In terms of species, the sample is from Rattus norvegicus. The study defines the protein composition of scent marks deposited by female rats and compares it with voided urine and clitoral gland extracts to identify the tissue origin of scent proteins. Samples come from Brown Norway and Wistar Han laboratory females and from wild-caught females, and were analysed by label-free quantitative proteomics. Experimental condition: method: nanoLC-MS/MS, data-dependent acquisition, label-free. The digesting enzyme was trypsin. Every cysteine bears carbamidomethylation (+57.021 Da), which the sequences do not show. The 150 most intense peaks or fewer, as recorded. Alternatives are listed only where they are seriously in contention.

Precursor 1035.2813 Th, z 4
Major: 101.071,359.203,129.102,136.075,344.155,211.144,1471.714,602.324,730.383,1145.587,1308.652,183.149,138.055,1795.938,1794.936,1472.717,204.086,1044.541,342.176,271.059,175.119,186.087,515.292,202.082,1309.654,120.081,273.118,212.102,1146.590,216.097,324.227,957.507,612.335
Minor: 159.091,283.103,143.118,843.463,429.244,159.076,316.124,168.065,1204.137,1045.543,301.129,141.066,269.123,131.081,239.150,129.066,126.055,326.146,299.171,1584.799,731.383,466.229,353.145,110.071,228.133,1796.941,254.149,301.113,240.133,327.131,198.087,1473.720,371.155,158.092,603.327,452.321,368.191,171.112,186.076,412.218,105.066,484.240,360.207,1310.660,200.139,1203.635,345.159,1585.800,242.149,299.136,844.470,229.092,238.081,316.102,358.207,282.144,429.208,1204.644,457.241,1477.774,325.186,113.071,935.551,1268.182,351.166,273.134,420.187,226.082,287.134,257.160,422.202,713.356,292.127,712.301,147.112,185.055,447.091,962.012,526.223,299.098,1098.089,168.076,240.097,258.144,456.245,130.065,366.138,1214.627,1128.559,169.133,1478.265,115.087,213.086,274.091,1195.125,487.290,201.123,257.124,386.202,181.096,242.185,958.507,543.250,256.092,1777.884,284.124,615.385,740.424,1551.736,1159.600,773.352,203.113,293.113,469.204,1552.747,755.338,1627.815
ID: ASQGISNNLNWYQQKPDGTIKPLIYYTSNLQSGVPSR
Certainty: secure
Molecular formula: C184H285N51O58
Share of listed intensity explained: 70%
Bond coverage: 19 of 36
Taxon: Rattus norvegicus
Measured neutral mass: 4137.096 Da
Order not fixed by the main ion series: A1-S2, S6-K15, P16-I20, P22-L23, G33-V34, P35-S36
Annotation:
101.071: Imm-Q
131.081: a2
136.075: Imm-Y
141.066: b2-H2O
143.118: int(GI-CO)
158.092: y1-NH3
159.076: b2
159.091: Imm-W
171.112: int(GI)
175.119: y1
183.149: int(PL-CO)
186.087: int(QG)
198.087: int(SQ-H2O)
200.139: int(NL-CO)
201.123: int(IS)
202.082: int(SN)
211.144: int(PL)
213.086: int(PD)
216.097: int(SQ)
228.133: int(NL)
229.092: int(NN)
240.133: int(GIS-H2O)
242.149: int(LQ)
242.185: int(IK)
254.149: int(GVP)
257.124: int(QQ)
257.160: int(QK)
258.144: int(GIS)
269.123: b3-H2O
273.118: int(SQG)
273.134: int(NW-CO)
287.134: b3
292.127: int(YQ)
299.171: int(QGI)
301.129: int(NW)
316.124: int(SNN)
324.227: int(PLI)
326.146: b4-H2O
327.131: b4-NH3
342.176: y3-NH3
344.155: b4
345.159: b4 M+1
359.203: y3
360.207: y3 M+1
371.155: int(PDGT)
386.202: int(SQGI)
420.187: int(YQQ)
429.208: int(ISNN)
429.244: a5
452.321: int(IKPL)
457.241: b5
484.240: int(PDGTI)
487.290: int(PLIY)
515.292: y5
602.324: y6
603.327: y6 M+1
612.335: int(PDGTIK)
713.356: y7-NH3
730.383: y7
731.383: y7 M+1
843.463: y8
844.470: y8 M+1
957.507: y9
958.507: y9 M+1
962.012: y17²⁺
1044.541: y10
1045.543: y10 M+1
1128.559: y11-NH3
1145.587: y11
1146.590: y11 M+1
1195.125: y22-NH3²⁺
1203.635: y22²⁺
1204.137: y22²⁺ M+1
1204.644: y22²⁺ M+2
1308.652: y12
1309.654: y12 M+1
1310.660: y12 M+2
1471.714: y13
1472.717: y13 M+1
1473.720: y13 M+2
1584.799: y14
1585.800: y14 M+1
1794.936: y16
1795.938: y16 M+1
1796.941: y16 M+2